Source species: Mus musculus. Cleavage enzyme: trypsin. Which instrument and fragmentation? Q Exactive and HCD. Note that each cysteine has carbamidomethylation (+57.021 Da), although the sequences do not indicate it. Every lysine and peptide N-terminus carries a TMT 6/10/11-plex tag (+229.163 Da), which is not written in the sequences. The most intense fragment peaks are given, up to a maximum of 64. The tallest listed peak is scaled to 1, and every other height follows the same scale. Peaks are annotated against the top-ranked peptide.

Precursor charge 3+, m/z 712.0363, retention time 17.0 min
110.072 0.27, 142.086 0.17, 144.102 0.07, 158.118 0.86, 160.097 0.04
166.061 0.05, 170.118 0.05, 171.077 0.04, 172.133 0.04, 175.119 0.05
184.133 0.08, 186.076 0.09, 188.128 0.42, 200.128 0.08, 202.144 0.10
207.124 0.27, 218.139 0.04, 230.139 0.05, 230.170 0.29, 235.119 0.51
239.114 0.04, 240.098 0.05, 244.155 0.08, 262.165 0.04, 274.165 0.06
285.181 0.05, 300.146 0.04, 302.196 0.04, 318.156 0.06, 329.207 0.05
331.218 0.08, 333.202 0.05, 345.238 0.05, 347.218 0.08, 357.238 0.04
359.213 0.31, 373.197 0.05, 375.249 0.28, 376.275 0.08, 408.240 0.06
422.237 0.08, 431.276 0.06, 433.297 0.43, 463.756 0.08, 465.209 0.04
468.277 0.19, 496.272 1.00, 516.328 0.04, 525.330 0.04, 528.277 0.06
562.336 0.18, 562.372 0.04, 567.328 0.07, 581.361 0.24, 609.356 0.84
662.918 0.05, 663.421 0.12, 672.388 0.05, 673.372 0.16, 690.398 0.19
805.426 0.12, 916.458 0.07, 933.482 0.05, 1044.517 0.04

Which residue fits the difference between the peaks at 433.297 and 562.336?
Subtraction gives 129.039, which matches the residue mass of glutamate (E) (129.043).

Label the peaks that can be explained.
| m/z | ion |
|---|---|
| 496.272 | b2 |
| 609.356 | b3 |
| 235.119 | internal PH |
| 433.297 | y2 |
| 359.213 | b1 |
| 230.170 | cleaved tag |
| 207.124 | internal PH-CO |
| 110.072 | imm. H |
| 581.361 | a3 |
| 690.398 | y4 |
| 468.277 | a2 |
| 562.336 | y3 |
| 673.372 | y4-NH3 |
| 805.426 | y5 |
| 422.237 | b5++ |
| 376.275 | y1 |
| 331.218 | a1 |
| 463.756 | b6-H2O++ |
| 916.458 | y6-NH3 |
| 528.277 | b7-H2O++ |
| 933.482 | y6 |
| 672.388 | y4-H2O |
| 239.114 | internal HT |
| 1044.517 | y7-NH3 |
| 465.209 | internal PHTE |

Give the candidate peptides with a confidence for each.
EHIPHTEQQDQEGK
Certainty: near certain, 99%